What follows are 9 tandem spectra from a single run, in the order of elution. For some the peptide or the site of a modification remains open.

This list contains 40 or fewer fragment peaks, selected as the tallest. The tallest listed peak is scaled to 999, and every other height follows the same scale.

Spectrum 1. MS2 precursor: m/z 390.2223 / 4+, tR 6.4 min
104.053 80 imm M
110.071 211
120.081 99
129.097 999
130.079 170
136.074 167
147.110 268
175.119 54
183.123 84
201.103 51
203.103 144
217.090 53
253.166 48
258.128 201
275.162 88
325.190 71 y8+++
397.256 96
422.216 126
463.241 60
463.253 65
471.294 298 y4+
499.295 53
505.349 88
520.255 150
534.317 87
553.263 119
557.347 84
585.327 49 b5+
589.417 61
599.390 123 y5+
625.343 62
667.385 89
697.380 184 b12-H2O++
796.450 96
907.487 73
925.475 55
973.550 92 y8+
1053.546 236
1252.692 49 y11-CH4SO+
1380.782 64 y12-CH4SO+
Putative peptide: LKDEVM[Oxidation]NIKPVQK
Posterior probability: 0.45

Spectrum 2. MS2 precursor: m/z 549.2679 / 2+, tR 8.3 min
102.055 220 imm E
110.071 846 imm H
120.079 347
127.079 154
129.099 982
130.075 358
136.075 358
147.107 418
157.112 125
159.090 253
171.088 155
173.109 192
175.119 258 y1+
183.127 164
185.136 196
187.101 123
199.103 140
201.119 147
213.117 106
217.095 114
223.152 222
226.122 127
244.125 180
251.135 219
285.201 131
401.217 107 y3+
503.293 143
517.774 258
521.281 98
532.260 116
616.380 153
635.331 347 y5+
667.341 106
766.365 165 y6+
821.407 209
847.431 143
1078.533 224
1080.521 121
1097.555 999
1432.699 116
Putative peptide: LAM[Oxidation]MPHPER
Posterior probability: 0.60

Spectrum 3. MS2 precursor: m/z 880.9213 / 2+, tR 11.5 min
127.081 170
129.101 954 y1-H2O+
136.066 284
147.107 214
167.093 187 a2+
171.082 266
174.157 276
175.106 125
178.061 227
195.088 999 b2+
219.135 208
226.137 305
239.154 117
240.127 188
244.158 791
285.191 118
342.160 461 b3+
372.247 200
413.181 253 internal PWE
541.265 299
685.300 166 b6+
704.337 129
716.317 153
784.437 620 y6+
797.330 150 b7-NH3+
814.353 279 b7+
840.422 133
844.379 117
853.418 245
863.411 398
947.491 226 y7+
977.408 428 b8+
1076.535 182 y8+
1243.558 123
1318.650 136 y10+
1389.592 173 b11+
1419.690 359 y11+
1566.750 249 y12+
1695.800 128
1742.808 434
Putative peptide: GHFTNQEYPWEKPK
Posterior probability: 0.99
Mods: none | Precursor error: -2.1 ppm | Peptide ends: one end was not made by the enzyme | Order taken from the database: G1-H2, N5-Q6, P9-E11, K12-K14

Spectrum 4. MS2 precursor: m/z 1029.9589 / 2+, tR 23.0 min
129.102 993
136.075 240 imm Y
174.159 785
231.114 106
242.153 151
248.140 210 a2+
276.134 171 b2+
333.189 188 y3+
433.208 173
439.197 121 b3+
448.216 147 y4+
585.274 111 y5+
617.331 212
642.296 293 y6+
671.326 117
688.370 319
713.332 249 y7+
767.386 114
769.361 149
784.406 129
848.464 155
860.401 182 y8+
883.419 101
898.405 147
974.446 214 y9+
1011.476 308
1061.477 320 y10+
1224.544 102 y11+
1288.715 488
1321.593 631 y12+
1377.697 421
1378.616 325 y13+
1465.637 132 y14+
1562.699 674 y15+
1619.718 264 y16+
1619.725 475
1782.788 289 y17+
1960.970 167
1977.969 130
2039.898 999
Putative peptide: QFYGPSGPYSNFAGHDASR picked at isotope +1
Posterior probability: 0.99
Mods: none | Order taken from the database: Q1-F2, A17-R19

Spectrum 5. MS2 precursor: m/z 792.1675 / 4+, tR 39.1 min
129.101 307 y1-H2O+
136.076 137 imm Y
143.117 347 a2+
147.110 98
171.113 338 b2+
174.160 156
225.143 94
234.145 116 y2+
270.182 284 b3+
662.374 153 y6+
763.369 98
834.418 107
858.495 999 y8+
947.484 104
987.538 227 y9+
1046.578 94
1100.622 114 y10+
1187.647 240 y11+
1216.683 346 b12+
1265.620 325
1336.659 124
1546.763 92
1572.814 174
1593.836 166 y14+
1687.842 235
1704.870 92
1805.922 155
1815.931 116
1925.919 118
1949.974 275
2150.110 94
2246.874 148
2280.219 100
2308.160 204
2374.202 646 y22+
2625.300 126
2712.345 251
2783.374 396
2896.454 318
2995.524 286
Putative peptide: AVVLASHLGRPN[Deamidated]GSPNDKYSLEPVSVELSK picked at isotope +1
Posterior probability: 0.80
Not ruled out: AVVLASHLGRPNGSPN[Deamidated]DKYSLEPVSVELSK picked at isotope +1 - 0.10

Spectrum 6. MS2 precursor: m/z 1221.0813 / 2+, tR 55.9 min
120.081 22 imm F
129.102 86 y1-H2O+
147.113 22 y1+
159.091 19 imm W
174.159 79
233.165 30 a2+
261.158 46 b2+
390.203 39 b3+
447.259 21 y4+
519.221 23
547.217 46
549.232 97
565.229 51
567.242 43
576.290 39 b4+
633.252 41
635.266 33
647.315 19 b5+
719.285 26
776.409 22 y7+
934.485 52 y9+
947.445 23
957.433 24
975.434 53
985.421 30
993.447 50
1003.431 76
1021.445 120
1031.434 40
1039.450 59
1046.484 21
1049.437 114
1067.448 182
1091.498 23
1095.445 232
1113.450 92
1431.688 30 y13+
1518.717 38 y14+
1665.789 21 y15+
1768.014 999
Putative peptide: FIEWAQFSGNYYGTTVESVNK picked at isotope +1
Posterior probability: 0.90
Mods: none | Order taken from the database: F1-I2, G9-Y12, G13-T14, T15-E17, S18-N20

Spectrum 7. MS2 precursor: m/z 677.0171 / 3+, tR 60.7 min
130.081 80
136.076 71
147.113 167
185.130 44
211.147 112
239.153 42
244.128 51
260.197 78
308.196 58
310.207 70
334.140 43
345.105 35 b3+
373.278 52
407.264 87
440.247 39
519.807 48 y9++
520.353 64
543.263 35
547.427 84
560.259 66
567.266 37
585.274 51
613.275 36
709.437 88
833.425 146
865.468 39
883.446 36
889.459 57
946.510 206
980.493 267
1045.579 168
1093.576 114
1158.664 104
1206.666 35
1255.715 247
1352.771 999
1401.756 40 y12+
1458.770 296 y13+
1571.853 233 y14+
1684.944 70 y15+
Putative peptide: DN[Deamidated]NLLGTFDLTDIRPAPR
Posterior probability: 0.40
Not ruled out: DNN[Deamidated]LLGTFDLTDIRPAPR - 0.30

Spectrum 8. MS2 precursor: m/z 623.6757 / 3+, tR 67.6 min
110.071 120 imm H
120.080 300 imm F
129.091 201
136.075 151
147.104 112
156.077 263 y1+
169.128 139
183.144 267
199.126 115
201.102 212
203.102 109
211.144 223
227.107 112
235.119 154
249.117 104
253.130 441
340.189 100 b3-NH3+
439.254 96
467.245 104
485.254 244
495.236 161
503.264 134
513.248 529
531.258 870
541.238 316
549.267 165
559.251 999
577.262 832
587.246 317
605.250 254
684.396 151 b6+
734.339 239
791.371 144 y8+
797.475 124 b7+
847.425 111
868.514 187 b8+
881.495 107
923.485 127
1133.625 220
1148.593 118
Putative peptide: KIDIDVLAPLSSFAATAH
Posterior probability: 0.85
Mods: none | Precursor error: +0.5 ppm | Peptide ends: one end was not made by the enzyme | Order taken from the database: K1-V6, P9-L10, S11-A17

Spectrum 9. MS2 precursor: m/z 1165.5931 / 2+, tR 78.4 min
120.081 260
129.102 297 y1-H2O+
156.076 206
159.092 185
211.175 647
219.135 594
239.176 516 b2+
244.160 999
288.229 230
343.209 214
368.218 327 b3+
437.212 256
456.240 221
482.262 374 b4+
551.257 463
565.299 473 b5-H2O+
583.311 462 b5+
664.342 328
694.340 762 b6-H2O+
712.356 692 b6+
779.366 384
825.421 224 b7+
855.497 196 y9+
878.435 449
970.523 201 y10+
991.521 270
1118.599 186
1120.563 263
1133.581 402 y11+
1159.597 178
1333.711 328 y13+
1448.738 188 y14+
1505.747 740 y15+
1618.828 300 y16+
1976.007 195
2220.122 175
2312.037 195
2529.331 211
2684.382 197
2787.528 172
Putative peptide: [Delta:H(2)C(2)]-VLENTEIGDSIYDAAGAELVPK
Posterior probability: 0.90
Mods: an acetaldehyde adduct on the N-terminus | Precursor error: +1.2 ppm | Order taken from the database: V1-L2, S10-I11, A14-K22

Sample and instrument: The proteins had been digested by trypsin.